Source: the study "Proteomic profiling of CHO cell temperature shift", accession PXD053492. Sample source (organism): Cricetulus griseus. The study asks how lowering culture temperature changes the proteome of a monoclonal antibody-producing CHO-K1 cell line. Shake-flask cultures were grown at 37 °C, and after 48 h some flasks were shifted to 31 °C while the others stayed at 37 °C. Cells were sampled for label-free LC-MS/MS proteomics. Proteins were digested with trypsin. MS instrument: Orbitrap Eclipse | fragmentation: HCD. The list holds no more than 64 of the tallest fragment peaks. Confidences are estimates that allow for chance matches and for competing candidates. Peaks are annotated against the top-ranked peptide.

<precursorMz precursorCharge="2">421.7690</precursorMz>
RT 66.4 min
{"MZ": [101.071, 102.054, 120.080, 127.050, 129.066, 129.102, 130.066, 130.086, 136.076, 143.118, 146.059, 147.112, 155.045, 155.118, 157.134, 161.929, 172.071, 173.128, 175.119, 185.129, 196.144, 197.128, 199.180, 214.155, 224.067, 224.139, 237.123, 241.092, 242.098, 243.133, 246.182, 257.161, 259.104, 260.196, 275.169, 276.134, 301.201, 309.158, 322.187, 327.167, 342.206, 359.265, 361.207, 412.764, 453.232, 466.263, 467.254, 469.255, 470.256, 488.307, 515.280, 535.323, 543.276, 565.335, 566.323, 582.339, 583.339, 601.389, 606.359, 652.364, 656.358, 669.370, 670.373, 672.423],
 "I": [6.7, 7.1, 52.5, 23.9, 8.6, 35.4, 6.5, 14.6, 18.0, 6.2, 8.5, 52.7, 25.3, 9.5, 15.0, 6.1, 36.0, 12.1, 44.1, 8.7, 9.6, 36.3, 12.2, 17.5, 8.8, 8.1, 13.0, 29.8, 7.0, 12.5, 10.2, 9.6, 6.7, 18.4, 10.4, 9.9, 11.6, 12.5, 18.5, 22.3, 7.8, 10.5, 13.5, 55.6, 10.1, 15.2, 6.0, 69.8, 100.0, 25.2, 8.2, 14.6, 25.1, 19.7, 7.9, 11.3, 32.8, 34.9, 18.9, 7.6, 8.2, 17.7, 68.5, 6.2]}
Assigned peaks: {"147.112": "y1 +K", "260.196": "y2 +L", "359.265": "y3 +V", "488.307": "y4 +E", "601.389": "y5 +L", "301.201": "y5++", "583.339": "b5", "129.102": "y1-H2O", "130.086": "y1-NH3", "224.139": "b2-H2O", "466.263": "b4-H2O", "467.254": "b4-NH3", "565.335": "b5-H2O", "566.323": "b5-NH3", "101.071": "a1", "214.155": "a2", "412.764": "precursor-H2O++", "102.054": "imm(E)"}
Suggested sequence: QILEVLK
P(correct): 98%
PTMs: none
Molecular formula: C39H71N9O11
Theoretical neutral mass: 841.5273 Da
Precursor error: -4.6 ppm
Observed mass: 841.523 Da
Order taken from the database: Q1-I2
Probably mixed in: GNSLFFR (2+), giving b2 172.071, y1 175.119, b3 259.104, y2 322.187, y3 469.255, y4 582.339, y5 669.370